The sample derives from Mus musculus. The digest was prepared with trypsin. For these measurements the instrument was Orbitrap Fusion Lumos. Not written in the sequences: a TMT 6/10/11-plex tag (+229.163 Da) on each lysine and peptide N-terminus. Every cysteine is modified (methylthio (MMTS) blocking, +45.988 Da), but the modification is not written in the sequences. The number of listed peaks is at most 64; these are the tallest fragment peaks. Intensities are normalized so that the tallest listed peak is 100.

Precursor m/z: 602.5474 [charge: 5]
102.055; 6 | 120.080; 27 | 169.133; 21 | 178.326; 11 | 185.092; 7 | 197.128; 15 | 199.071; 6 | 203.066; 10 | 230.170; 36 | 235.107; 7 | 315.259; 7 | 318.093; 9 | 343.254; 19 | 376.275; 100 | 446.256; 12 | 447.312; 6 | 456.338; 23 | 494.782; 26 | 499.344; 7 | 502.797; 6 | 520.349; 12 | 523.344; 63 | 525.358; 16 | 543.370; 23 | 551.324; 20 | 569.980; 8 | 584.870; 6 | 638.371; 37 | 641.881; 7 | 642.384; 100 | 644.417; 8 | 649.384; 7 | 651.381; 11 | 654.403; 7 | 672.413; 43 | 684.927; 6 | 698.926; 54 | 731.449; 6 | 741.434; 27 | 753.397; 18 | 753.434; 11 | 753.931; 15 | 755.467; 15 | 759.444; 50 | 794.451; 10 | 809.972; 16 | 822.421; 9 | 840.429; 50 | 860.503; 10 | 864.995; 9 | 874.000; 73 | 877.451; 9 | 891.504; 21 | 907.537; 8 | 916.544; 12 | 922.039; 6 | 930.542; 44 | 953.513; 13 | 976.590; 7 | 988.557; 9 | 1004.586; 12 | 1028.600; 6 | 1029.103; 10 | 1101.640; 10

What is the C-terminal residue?
Lysine [K].

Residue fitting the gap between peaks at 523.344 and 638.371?
It works out to 115.027, which fits aspartate (D) (residue mass 115.027).

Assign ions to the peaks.
* 102.055 = imm. E
* 120.080 = imm. F
* 169.133 = int. PV-CO
* 185.092 = int. SP
* 197.128 = int. PV
* 203.066 = int. SD
* 230.170 = cleaved tag
* 315.259 = a1
* 318.093 = int. SDD
* 343.254 = b1
* 376.275 = y1
* 456.338 = b2
* 523.344 = y2
* 525.358 = b3-H2O
* 543.370 = b3
* 638.371 = y3
* 644.417 = a4
* 654.403 = b4-H2O
* 672.413 = b4
* 731.449 = a5
* 741.434 = b5-H2O
* 753.397 = y4
* 753.434 = b12(2+)
* 753.931 = b12(2+) M+1
* 759.444 = b5
* 809.972 = b13(2+)
* 822.421 = y5-H2O
* 840.429 = y5
* 864.995 = b14-H2O(2+)
* 874.000 = b14(2+)
* 930.542 = b15(2+)
* 953.513 = y6
* 1028.600 = b17(2+)
* 1029.103 = b17(2+) M+1

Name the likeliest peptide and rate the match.
* ILSESPPPARLDIQLPVISDDFK, 0.99

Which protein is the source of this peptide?
Tripartite motif-containing protein 72 (Trim72, Q1XH17), residues 251 to 273.